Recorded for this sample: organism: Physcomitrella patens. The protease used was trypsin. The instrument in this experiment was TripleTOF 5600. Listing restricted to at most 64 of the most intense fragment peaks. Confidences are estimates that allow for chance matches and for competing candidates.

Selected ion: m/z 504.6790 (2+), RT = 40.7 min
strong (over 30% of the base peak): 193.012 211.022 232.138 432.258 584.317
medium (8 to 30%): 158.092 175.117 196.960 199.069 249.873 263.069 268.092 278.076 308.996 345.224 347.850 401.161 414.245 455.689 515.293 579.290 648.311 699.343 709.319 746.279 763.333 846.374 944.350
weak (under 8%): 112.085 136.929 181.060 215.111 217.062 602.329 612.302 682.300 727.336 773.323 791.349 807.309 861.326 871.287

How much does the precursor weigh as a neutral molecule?
(m/z − 1.00728) × 2 = 1007.343 Da.

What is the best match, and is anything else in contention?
{"M[Oxidation]DS[Phospho]M[Oxidation]SLGR": "90%", "M[Oxidation]DSM[Oxidation]S[Phospho]LGR": "10%"}
Positional isomers that this scan does not fully resolve.

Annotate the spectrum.
  175.117 y1
  232.138 y2
  345.224 y3
  432.258 y4
  579.290 y5
  746.279 y6
  861.326 y7
  263.069 b2
  158.092 y1-17
  215.111 y2-17
  414.245 y4-18
  515.293 y5-64
  648.311 y6-98
  763.333 y7-98
  199.069 b2-64
  455.689 precursor-98^2

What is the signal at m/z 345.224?
m/z 345.224, ion y3, the last 3 residues (LGR), charge 1+.